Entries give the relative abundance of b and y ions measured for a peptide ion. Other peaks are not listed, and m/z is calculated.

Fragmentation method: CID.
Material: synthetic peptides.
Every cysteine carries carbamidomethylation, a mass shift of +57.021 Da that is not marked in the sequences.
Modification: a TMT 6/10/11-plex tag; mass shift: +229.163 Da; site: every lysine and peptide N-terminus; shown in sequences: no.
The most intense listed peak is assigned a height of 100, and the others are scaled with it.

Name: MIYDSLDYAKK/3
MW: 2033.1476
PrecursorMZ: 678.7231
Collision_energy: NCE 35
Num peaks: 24
361.2107 10 b1
367.2704 3 y2++
376.2757 12 y1
402.7890 5 y3++
474.2948 14 b2
484.3207 100 y4++
541.8342 5 y5++
598.3762 7 y6++
637.3581 5 b3
641.8922 45 y7++
699.4056 6 y8++
733.5336 4 y2
752.3850 35 b4
780.9373 20 y9++
804.5707 4 y3
829.9468 12 b10++
837.4794 23 y10++
839.4171 7 b5
952.5011 3 b6
967.6341 3 y4
1067.5281 39 b7
1082.6610 2 y5
1230.5914 1 b8
1301.6285 1 b9

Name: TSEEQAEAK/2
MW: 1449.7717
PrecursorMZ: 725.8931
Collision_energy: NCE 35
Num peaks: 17
331.2179 12 b1
376.2757 44 y1
418.2499 19 b2
447.3128 95 y2
517.2718 5 y7++
547.2925 34 b3
576.3555 27 y3
647.3926 100 y4
676.3351 69 b4
775.4511 39 y5
804.3937 70 b5
875.4308 34 b6
904.4937 66 y6
1004.4734 70 b7
1033.5364 18 y7
1075.5105 23 b8
1120.5684 40 y8

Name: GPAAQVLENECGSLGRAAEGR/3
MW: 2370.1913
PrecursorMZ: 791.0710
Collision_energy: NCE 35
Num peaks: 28
232.1404 7 y2
287.1917 4 b1
432.2201 2 y4
455.2816 7 b3
487.2623 2 y10++
503.2572 7 y5
526.3187 9 b4
567.2776 22 y11++
654.3773 22 b5
659.3583 2 y6
688.8204 35 y13++
716.3798 4 y7
753.4457 24 b6
809.8837 2 y15++
859.4180 4 y16++
866.5297 13 b7
923.4472 7 y17++
934.9780 7 b16++
958.9658 2 y18++
970.4965 7 b17++
994.4844 4 y19++
995.5723 20 b8
1006.0151 13 b18++
1043.0107 24 y20++
1070.5364 100 b19++
1099.0471 24 b20++
1109.6152 17 b9
1238.6578 9 b10

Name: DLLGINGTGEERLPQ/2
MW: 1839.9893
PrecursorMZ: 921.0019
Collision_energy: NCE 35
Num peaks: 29
345.1971 67 b1
357.2133 3 y3
458.2812 55 b2
513.3143 25 y4
571.3653 61 b3
628.3867 66 b4
642.3569 60 y5
692.3650 1 y13++
741.4708 52 b5
742.8990 100 b12++
748.9070 1 y14++
771.3995 5 y6
799.4410 65 b13++
828.4210 22 y7
847.9673 30 b14++
855.5137 39 b6
929.4687 6 y8
986.4902 40 y9
1013.5829 14 b8
1070.6044 7 b9
1100.5331 74 y10
1199.6470 53 b10
1213.6172 19 y11
1270.6385 94 y12
1328.6896 23 b11
1383.7227 35 y13
1484.7906 5 b12
1496.8068 36 y14
1597.8748 10 b13

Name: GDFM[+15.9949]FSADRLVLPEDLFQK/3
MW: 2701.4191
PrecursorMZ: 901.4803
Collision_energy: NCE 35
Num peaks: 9
402.2186 14 b2
742.8739 14 b11++
764.4868 71 y4
793.9770 100 y11++
799.4160 29 b12++
969.9771 71 b15++
1105.6091 43 y7
1116.4869 14 b8
1151.1112 14 y17++

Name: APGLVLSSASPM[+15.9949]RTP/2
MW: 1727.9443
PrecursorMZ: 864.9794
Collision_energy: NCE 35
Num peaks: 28
301.2073 42 b1
373.2194 2 y3
398.2601 3 b2
455.2816 5 b3
520.2548 2 y4
531.7661 2 y10++
568.3656 19 b4
617.3076 21 y5
637.8423 3 y12++
666.3530 2 y13++
667.4340 25 b5
704.3396 16 y6
714.8794 20 y14++
756.9240 30 b13++
775.3767 54 y7
780.5181 26 b6
807.4478 100 b14++
867.5501 4 b7
949.4407 18 y9
954.5822 8 b8
1025.6193 12 b9
1062.5248 17 y10
1112.6512 44 b10
1161.5933 10 y11
1274.6772 3 y12
1331.6987 4 y13
1356.7395 2 b12
1428.7516 64 y14

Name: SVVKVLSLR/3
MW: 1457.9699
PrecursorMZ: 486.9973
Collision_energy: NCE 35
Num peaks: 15
175.1190 17 y1
188.1212 1 y3++
288.2030 2 y2
317.2022 5 b1
375.2350 3 y3
416.2707 6 b2
436.8021 58 b4++
472.8264 16 y6++
515.3391 4 b3
522.3605 11 y7++
542.8784 55 b6++
571.8948 22 y8++
586.3943 100 b7++
587.3875 12 y5
642.9364 36 b8++

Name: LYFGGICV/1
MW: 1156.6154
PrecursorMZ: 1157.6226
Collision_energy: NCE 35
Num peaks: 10
343.2543 7 b1
505.2439 2 y5
506.3176 29 b2
652.3123 3 y6
653.3860 34 b3
710.4075 21 b4
767.4290 68 b5
815.3756 6 y7
880.5130 100 b6
1040.5437 59 b7

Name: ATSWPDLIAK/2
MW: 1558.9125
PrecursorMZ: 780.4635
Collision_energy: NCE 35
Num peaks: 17
301.2073 8 b1
376.2757 50 y1
402.2550 17 b2
447.3128 25 y2
489.2870 33 b3
560.3969 17 y3
673.4810 75 y4
675.3663 50 b4
772.4191 17 b5
885.5607 100 y6
887.4460 67 b6
1000.5301 17 b7
1071.6400 17 y7
1113.6141 17 b8
1158.6720 8 y8
1184.6512 25 b9
1259.7197 17 y9